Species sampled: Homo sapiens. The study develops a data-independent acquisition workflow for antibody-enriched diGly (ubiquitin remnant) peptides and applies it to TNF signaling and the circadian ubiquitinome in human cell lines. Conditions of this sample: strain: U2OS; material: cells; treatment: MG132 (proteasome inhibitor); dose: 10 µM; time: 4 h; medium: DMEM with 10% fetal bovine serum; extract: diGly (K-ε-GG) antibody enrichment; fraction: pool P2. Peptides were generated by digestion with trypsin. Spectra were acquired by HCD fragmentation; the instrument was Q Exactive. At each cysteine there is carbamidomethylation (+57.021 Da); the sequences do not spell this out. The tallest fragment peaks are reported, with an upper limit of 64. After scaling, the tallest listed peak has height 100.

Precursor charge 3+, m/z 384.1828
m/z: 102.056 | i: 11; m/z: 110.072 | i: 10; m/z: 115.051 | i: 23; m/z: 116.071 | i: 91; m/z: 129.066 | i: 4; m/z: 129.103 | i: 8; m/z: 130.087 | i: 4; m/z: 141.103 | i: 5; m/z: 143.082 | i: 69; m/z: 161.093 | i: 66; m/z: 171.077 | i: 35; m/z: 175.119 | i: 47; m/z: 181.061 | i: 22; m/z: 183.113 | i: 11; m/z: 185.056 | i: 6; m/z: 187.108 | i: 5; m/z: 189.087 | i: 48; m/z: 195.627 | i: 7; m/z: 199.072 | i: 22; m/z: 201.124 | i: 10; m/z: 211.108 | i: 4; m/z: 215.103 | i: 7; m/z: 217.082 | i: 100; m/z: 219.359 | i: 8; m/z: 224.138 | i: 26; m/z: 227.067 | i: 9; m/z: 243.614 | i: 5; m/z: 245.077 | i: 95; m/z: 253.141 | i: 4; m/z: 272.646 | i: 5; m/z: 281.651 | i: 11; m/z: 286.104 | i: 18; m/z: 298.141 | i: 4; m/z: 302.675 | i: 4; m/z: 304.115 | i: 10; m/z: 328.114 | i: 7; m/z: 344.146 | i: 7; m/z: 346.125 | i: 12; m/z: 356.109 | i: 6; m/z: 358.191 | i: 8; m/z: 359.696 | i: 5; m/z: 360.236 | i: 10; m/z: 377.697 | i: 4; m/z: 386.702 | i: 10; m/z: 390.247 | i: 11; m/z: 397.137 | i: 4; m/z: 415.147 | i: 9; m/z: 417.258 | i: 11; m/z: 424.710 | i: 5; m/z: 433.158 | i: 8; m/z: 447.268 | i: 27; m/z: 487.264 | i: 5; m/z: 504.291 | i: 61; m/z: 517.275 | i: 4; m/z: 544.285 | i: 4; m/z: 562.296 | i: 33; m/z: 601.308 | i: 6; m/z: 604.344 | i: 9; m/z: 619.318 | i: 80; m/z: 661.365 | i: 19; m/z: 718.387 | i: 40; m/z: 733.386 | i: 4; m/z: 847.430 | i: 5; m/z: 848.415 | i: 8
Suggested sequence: STDEVDSK(gg)R, very strong
Intensity explained: 40% | Cleavages seen: 7 of 8 | Observed mass: 1149.527 Da
Peak assignments: 102.06 immonium E | 161.09 a2 | 171.08 b2-H2O | 175.12 y1 | 189.09 b2 | 286.10 b3-H2O | 304.12 b3 | 328.11 TDE-H2O internal | 344.15 DEV internal | 346.13 TDE internal | 359.70 y5²⁺ | 415.15 b4-H2O | 417.26 y2 | 433.16 b4 | 487.26 y3-NH3 | 504.29 y3 | 601.31 y4-H2O | 619.32 y4 | 718.39 y5 | 847.43 y6